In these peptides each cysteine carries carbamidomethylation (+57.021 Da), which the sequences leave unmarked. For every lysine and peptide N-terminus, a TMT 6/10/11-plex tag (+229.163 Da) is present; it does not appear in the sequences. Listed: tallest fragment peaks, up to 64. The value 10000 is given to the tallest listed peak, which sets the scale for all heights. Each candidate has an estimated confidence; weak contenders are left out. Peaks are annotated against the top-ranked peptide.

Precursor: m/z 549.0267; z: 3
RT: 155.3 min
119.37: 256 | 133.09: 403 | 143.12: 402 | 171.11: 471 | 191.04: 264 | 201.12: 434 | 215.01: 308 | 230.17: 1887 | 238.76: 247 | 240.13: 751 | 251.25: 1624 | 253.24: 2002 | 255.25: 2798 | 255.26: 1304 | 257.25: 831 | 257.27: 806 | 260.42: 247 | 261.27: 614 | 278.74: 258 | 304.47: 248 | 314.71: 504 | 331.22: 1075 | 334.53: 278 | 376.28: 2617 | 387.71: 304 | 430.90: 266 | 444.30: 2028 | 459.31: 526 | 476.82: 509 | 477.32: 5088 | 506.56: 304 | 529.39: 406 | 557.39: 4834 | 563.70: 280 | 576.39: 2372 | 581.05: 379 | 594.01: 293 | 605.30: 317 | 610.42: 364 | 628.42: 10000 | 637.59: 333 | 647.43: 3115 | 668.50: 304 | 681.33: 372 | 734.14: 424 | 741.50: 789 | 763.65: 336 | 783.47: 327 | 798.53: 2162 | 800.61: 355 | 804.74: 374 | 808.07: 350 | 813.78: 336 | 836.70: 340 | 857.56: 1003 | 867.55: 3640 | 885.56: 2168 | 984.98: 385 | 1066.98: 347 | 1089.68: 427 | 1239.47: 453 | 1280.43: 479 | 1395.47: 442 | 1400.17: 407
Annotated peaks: 143.12 int LG-CO | 171.11 int LG | 201.12 int SL | 230.17 whole tag | 331.22 b1 | 376.28 y1 | 444.30 b2 | 459.31 y2-H2O | 477.32 y2 | 529.39 a3 | 557.39 b3 | 576.39 y3 | 610.42 b4-H2O | 628.42 b4 | 647.43 y4 | 741.50 b5 | 798.53 b6 | 857.56 a7 | 867.55 b7-H2O | 885.56 b7
Match: TLLALGSLAVTK (99%)
Modified residues: only the fixed ones; Molecular formula: C70[13C]8H139N15[15N]2O20; Matched intensity: 66%; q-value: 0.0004; Protein: Transgelin (A0A3Q2DJT9); Protein positions: 127-138; Protein's organism: Cyprinodon variegatus; Stretches of unproven order: none

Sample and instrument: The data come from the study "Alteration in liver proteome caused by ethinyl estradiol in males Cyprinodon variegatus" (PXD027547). This sample is of Cyprinodon variegatus origin. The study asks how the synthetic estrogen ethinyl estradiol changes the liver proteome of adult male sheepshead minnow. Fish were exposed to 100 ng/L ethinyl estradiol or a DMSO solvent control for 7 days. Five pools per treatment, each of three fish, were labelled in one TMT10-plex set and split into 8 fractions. Experimental condition: run type: fraction series; material: liver; sex: male; TMT mix: 5 ethinyl estradiol 100 ng/L pools and 5 solvent control (DMSO) pools; time: 7 days exposure. The protease used was trypsin. Acquisition was done on LTQ Orbitrap Elite.